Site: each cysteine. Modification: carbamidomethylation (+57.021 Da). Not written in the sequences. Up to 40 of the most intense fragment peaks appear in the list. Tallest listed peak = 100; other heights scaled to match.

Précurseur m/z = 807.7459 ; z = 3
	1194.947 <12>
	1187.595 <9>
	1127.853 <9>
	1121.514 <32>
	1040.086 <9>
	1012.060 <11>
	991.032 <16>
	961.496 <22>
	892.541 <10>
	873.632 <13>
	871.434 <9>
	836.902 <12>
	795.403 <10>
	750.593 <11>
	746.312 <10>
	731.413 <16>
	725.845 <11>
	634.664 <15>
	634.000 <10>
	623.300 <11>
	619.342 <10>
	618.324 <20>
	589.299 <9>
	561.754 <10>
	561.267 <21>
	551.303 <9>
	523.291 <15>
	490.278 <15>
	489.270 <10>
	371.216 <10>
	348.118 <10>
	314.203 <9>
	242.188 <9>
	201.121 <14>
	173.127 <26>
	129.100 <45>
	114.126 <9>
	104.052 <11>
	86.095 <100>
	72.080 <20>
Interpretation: SILKPGMLMTDLCETLENTVR (confident)
Modifications: only the fixed ones
Calculated monoisotopic mass: 2420.2113 Da
Precursor error: +1.9 ppm
Protein match: Methionine aminopeptidase 2 (L484_018122, W9QVB3)
Protein positions: 102-122
Measured neutral mass: 2420.216 Da
Assignments:
imm. L/I 86.10
y9+ 1121.51
a2+ 173.13
y8+ 961.50
y9++ 561.27
imm. V 72.08
y5+ 618.32
y6+ 731.41
b2+ 201.12
b15-H2O++ 836.90
imm. M 104.05
y12++ 725.85
b14++ 795.40
y4+ 489.27
int(LK) 242.19
b11+ 1187.60
b3+ 314.20

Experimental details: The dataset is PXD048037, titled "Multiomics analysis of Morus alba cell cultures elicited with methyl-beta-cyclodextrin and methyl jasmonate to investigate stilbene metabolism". The sample analysed here came from Morus alba. Digest: trypsin. The mass spectrometer used was 6550 iFunnel Q-TOF LC/MS, with CID as the fragmentation method.